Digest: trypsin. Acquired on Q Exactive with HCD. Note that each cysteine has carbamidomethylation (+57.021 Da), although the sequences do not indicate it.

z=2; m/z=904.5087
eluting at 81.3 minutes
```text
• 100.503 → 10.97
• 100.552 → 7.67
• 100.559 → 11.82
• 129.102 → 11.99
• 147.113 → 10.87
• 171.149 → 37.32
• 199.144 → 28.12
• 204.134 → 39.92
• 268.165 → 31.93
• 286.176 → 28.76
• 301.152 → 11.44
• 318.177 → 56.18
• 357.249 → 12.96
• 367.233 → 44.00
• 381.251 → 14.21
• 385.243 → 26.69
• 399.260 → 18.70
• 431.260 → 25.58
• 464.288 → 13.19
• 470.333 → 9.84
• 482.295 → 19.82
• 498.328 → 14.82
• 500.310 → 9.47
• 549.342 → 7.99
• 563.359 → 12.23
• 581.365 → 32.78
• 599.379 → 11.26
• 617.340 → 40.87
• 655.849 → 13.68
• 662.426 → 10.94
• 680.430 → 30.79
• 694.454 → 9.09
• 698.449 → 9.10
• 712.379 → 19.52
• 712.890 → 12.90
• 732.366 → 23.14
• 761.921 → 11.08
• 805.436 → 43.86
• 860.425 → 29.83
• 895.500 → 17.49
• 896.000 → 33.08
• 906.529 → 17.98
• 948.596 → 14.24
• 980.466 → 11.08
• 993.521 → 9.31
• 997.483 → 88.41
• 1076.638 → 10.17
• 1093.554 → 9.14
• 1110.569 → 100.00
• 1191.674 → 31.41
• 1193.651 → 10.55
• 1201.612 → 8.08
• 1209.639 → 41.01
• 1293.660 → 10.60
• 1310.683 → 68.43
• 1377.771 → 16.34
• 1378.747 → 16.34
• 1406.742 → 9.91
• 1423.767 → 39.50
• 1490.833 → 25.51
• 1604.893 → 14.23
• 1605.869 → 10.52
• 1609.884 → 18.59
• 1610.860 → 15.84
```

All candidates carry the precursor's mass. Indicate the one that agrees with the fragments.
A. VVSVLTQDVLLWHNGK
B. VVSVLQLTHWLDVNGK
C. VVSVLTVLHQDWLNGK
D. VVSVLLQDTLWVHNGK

C fits best. Tally of matched b and y ions: 18 for A, 16 for B, 28 for C and 16 for D.

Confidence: very strong, 99%
Assignments:
- y9+, 1110.569
- y8+, 997.483
- y11+, 1310.683
- y3+, 318.177
- b4-H2O+, 367.233
- y14++, 805.436
- y10+, 1209.639
- y5+, 617.340
- y2+, 204.134
- y12+, 1423.767
- a2+, 171.149
- prec-NH3++, 896.000
- b6-H2O+, 581.365
- b3-H2O+, 268.165
- b11+, 1191.674
- b7-H2O+, 680.430
- y7+, 860.425
- b3+, 286.176
- b2+, 199.144
- b4+, 385.243
- y4+, 431.260
- b13+, 1490.833
- y6+, 732.366
- y12++, 712.379
- internal VSVL, 399.260
- y14+, 1609.884
- prec-H2O++, 895.500
- b5+, 498.328
- b9+, 948.596
- b14+, 1604.893
- y11++, 655.849
- a4+, 357.249
- y1-H2O+, 129.102
- y3-NH3+, 301.152
- b6+, 599.379
- y13++, 761.921
- y8-NH3+, 980.466
- y1+, 147.113
- y11-NH3+, 1293.660
- b10+, 1076.638
- y12-NH3+, 1406.742
- a5+, 470.333
- y9-NH3+, 1093.554
- b7+, 698.449